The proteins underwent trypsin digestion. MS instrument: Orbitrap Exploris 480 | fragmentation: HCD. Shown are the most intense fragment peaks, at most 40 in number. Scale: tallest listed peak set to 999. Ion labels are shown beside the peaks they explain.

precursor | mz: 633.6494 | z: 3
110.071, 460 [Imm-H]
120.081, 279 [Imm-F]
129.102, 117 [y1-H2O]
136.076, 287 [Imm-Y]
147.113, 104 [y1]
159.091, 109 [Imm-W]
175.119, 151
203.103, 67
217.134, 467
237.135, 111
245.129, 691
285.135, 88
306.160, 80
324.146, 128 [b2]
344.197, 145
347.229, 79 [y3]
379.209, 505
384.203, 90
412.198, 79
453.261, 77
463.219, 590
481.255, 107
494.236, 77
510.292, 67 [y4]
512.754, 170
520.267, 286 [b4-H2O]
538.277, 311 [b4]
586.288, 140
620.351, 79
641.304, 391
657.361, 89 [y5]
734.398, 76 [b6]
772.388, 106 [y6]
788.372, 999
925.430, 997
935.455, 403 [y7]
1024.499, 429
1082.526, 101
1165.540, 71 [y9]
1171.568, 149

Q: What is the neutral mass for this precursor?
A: The value is 1897.926 Da, the product of (m/z − 1.00728) and 3.

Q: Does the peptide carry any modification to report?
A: None.

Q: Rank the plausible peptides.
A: HWLTPVTEYDFYTVK (confidence 0.99)

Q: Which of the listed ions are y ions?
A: y1, y3, y4, y5, y6, y7 and y9.